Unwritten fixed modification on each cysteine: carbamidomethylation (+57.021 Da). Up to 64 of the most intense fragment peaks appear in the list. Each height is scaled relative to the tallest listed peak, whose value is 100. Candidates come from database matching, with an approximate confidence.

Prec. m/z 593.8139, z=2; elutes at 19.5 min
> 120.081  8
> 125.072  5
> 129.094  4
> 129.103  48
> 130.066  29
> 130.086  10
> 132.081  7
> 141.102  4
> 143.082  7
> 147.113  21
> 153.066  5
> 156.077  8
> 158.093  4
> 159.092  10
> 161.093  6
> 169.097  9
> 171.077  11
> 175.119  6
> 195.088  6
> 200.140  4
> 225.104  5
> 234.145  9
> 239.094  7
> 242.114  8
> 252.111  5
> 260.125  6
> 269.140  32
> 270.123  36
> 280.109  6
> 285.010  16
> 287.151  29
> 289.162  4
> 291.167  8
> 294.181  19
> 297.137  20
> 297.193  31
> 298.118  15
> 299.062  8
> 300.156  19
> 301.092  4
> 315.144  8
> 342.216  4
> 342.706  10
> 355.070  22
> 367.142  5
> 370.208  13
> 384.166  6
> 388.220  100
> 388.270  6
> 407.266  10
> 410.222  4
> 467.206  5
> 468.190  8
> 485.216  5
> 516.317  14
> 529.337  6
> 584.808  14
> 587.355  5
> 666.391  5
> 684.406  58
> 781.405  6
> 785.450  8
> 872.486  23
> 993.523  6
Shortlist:
1. QWSTPAKPGSK | firm, 99%
Observed mass: 1185.613 Da; Stretches of unproven order: Q1-W2
Identified fragments: 388.220 [y4], 684.406 [y7], 129.103 [y1-H2O], 297.193 [int PAK], 287.151 [a2], 872.486 [y9], 147.113 [y1], 297.137 [b2-H2O], 294.181 [y6(2+)], 298.118 [b2-NH3], 584.808 [precursor-H2O(2+)], 516.317 [y5], 370.208 [y4-H2O], 159.092 [imm(W)], 342.706 [y7(2+)], 130.086 [y1-NH3], 234.145 [y2], 169.097 [int PA], 315.144 [b2], 785.450 [y8], 291.167 [y3], 242.114 [int PGS], 781.405 [b7-H2O], 384.166 [b3-H2O], 666.391 [y7-H2O], 485.216 [b4-H2O], 587.355 [y6], 141.102 [int PA-CO], 200.140 [int AK]

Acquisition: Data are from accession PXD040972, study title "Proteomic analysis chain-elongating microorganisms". The sample: organism: Clostridium kluyveri-dominated enrichment culture; material: cell pellet; medium: mineral medium. The protease used was trypsin. The mass spectrometer used was Q Exactive, with HCD as the fragmentation method.